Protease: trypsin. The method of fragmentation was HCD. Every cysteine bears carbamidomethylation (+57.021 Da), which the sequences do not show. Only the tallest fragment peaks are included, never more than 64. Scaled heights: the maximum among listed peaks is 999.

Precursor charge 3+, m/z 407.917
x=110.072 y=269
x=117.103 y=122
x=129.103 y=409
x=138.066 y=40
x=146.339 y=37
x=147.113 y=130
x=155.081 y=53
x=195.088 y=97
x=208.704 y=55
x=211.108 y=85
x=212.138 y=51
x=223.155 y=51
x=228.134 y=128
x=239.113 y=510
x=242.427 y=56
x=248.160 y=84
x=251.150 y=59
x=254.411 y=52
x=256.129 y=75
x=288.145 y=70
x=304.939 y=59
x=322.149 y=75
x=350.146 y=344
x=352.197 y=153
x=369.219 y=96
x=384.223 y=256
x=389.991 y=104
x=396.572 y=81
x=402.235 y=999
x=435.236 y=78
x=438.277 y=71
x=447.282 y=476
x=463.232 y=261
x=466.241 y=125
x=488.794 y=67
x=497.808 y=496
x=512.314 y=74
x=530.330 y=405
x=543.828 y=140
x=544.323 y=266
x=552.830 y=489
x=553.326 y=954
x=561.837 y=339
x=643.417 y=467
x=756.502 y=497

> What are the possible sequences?
VQTHLIKPGTK
ID confidence: secure, 99%

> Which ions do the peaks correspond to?
110.072 = H immonium, 129.103 = y1-H2O, 147.113 = y1, 155.081 = int PG, 211.108 = b2-NH3, 223.155 = int HL-CO, 228.134 = b2, 239.113 = int TH, 248.160 = y2, 251.150 = int HL, 256.129 = int PGT, 352.197 = int THL, 384.223 = y4-H2O, 402.235 = y4, 438.277 = y8-H2O 2+, 447.282 = y8 2+, 466.241 = b4, 488.794 = y9-H2O 2+, 497.808 = y9 2+, 512.314 = y5-H2O, 530.330 = y5, 552.830 = y10-H2O 2+, 553.326 = y10-NH3 2+, 561.837 = y10 2+, 643.417 = y6, 756.502 = y7

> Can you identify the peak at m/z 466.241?
m/z 466.241, ion b4, the first 4 residues (VQTH), charge 1+.

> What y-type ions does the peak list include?
y1, y2, y4, y5, y6, y7, y8, y9 and y10.

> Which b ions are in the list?
b2 and b4.

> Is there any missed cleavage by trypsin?
Missed sites: 0.